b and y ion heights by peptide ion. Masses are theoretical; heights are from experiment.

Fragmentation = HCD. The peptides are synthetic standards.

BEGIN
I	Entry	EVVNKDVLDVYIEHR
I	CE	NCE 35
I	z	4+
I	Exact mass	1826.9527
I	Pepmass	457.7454
#m/e, Abundance (%), annotation
175.119, 50, y1
229.118, 29, b2
277.656, 6, y4++
312.178, 67, y2
328.187, 15, b3
359.188, 26, y5++
408.722, 11, y6++
441.220, 73, y3
442.230, 15, b4
466.235, 12, y7++
522.777, 3, y8++
554.305, 86, y4
556.303, 15, b10++
685.352, 13, b6
717.368, 100, y5
784.420, 12, b7
816.436, 17, y6
931.463, 19, y7
1044.547, 2, y8
END

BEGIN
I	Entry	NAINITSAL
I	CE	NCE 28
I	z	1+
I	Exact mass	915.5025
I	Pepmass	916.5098
#m/e, Abundance (%), annotation
186.087, 24, b2
203.139, 2, y2
290.171, 3, y3
299.171, 70, b3
391.219, 12, y4
413.214, 100, b4
526.298, 68, b5
618.346, 4, y6
627.346, 19, b6
714.378, 9, b7
785.415, 20, b8
END

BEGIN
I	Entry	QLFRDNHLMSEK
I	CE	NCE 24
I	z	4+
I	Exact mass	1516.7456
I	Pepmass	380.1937
#m/e, Abundance (%), annotation
147.113, 36, y1
276.155, 10, y2
304.160, 12, y5++
363.187, 45, y3
372.689, 4, y6++
377.185, 61, y9+++
426.208, 100, y10+++
429.711, 19, y7++
456.228, 4, b7++
457.887, 6, b11+++
463.903, 27, y11+++
487.224, 4, y8++
494.228, 61, y4
607.312, 31, y5
END

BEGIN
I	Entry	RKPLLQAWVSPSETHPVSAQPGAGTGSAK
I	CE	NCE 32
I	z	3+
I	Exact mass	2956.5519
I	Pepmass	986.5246
#m/e, Abundance (%), annotation
147.113, 13, y1
218.150, 8, y2
285.203, 7, b2
305.182, 8, y3
362.203, 13, y4
404.264, 5, b7++
463.251, 5, y5
497.303, 8, b8++
520.273, 17, y6
590.353, 7, b10++
591.310, 7, y7
608.424, 6, b5
614.320, 7, y14++
648.331, 5, y8
682.849, 8, y15++
745.384, 93, y9
797.441, 5, b14++
807.520, 7, b7
865.970, 32, b15++
873.442, 7, y10
889.937, 5, y19++
933.453, 5, y20++
944.480, 11, y11
964.031, 10, b17++
993.599, 9, b8
1007.547, 7, b18++
1031.512, 22, y12
1092.668, 16, b9
1107.095, 17, b20++
1111.545, 4, y23++
1130.580, 8, y13
1179.700, 15, b10
1227.633, 100, y14
1492.827, 13, b13
1593.875, 15, b14
1730.934, 10, b15
END

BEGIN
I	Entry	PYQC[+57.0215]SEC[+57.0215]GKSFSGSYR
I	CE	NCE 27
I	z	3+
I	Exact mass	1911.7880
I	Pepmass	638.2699
#m/e, Abundance (%), annotation
175.119, 1, y1
261.123, 28, b2
389.182, 16, b3
466.235, 4, y8++
482.236, 7, y4
494.746, 1, y9++
549.213, 4, b4
569.268, 19, y5
574.761, 15, y10++
599.237, 6, b10++
639.283, 5, y11++
672.771, 3, b11++
682.799, 19, y12++
716.336, 15, y6
762.814, 71, y13++
765.287, 4, b6
803.368, 37, y7
826.843, 100, y14++
908.375, 89, y15++
925.318, 4, b7
982.339, 3, b8
988.485, 6, y9
1110.434, 3, b9
1148.515, 4, y10
1277.558, 1, y11
1364.590, 4, y12
1524.621, 1, y13
END

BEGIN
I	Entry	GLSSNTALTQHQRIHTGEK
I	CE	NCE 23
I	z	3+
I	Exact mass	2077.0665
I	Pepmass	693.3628
#m/e, Abundance (%), annotation
147.113, 1, y1
171.113, 22, b2
258.145, 12, b3
345.177, 2, b4
434.225, 1, y4
459.220, 2, b5
484.767, 4, y8++
553.297, 5, y9++
560.267, 5, b6
617.326, 4, y10++
667.850, 18, y11++
724.392, 17, y12++
759.910, 33, y13++
810.434, 35, y14++
867.456, 34, y15++
910.972, 34, y16++
954.488, 100, y17++
966.488, 5, b18++
END

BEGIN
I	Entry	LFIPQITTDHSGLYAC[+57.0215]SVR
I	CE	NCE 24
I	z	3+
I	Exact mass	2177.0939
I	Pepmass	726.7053
#m/e, Abundance (%), annotation
175.119, 1, y1
261.160, 32, b2
361.219, 1, y3
374.244, 5, b3
378.179, 1, y6++
521.250, 1, y4
575.277, 1, y10++
592.287, 1, y5
683.314, 1, y12++
733.838, 2, y13++
755.350, 1, y6
790.380, 2, y14++
854.410, 3, y15++
868.435, 1, y7
902.936, 100, y16++
925.456, 2, y8
959.478, 15, y17++
1012.488, 2, y9
1033.012, 2, y18++
1149.547, 1, y10
1365.622, 1, y12
1466.669, 1, y13
END

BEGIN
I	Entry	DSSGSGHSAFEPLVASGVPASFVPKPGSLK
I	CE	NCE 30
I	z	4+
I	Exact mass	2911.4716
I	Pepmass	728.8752
#m/e, Abundance (%), annotation
147.113, 4, y1
203.066, 3, b2
363.729, 3, y7++
467.188, 2, b10++
501.303, 14, y5
530.313, 5, y10++
531.710, 8, b11++
580.236, 39, b12++
614.358, 100, y12++
617.696, 11, y19+++
636.778, 16, b13++
663.893, 6, y13++
686.312, 16, b14++
692.403, 15, y14++
715.264, 3, b8
721.831, 5, b15++
726.451, 42, y7
735.919, 27, y15++
762.423, 3, y23+++
771.438, 28, y16++
786.301, 9, b9
820.972, 12, y17++
825.519, 7, y8
877.514, 3, y18++
926.041, 3, y19++
933.370, 13, b10
972.588, 7, y9
1059.620, 7, y10
1062.412, 51, b11
1130.657, 3, y11
1227.710, 39, y12
1272.549, 19, b13
END

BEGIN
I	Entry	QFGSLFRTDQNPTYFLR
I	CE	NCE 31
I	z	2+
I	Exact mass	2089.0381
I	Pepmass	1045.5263
#m/e, Abundance (%), annotation
175.119, 33, y1
435.271, 5, y3
746.863, 6, b13++
796.435, 23, y6
836.441, 6, b7
907.963, 6, y15++
1038.537, 94, y8
1052.516, 100, b9
1153.564, 7, y9
1254.611, 14, y10
1294.617, 16, b11
1915.934, 5, b16
END

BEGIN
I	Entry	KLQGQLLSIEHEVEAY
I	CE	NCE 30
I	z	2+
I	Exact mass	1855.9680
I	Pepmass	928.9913
#m/e, Abundance (%), annotation
182.081, 11, y1
242.186, 5, b2
253.118, 5, y2
370.245, 10, b3
555.325, 4, b5
624.359, 28, b11++
668.409, 10, b6
688.880, 100, b12++
738.414, 58, b13++
747.331, 12, y6
781.493, 8, b7
802.936, 80, b14++
808.402, 5, y14++
838.454, 47, b15++
868.525, 5, b8
876.373, 7, y7
981.609, 8, b9
1076.490, 11, y9
1110.652, 18, b10
1189.573, 5, y10
1247.711, 4, b11
END